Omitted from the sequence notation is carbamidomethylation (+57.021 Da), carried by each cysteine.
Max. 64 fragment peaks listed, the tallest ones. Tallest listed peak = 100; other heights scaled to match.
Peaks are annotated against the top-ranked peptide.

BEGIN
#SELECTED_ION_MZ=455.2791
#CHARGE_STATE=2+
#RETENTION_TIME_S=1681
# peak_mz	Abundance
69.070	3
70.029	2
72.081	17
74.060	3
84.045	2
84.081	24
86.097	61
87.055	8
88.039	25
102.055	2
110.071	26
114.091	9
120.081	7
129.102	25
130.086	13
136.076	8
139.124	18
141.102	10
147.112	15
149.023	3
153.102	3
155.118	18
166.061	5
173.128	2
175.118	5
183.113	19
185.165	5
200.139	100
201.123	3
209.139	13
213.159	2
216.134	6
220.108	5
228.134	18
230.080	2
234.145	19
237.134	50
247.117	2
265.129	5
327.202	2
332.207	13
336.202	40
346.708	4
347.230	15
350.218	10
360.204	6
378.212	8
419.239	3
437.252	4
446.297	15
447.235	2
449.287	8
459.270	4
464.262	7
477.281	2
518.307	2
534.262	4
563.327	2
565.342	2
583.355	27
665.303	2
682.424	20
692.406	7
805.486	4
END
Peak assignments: 147.11 [y1], 234.15 [y2], 347.23 [y3], 446.30 [y4], 583.36 [y5], 682.42 [y6], 228.13 [b2], 327.20 [b3], 464.26 [b4], 563.33 [b5], 129.10 [y1-H2O], 130.09 [y1-NH3], 216.13 [y2-H2O], 565.34 [y5-H2O], 447.24 [b4-NH3], 87.06 [a1], 200.14 [a2], 173.13 [int LS-CO], 183.11 [int LS-H2O], 185.17 [int IV-CO], 201.12 [int LS], 209.14 [int VH-CO], 213.16 [int IV], 237.13 [int VH], 336.20 [int VHV], 350.22 [int IVH], 437.25 [int HVLS], 449.29 [int IVHV], 72.08 [immonium V], 84.08 [immonium K-NH3], 86.10 [immonium L/I], 110.07 [immonium H]
Best hit: NIVHVLSK
Assignment confidence: 0.99
Alternatives: none
Mods: none; Theoretical neutral mass: 908.5444 Da; Error: -0.8 ppm; Backbone bonds with an ion: 6 of 7; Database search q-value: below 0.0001; Observed mass: 908.544 Da

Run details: The sample was prepared from Schistosoma mansoni. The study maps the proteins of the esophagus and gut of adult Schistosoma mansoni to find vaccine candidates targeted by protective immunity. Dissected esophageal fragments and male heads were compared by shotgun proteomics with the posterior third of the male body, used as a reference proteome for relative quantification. Recorded for this sample: material: male head; time: adult, 45 days after mouse infection; sex: male. The protease here was trypsin.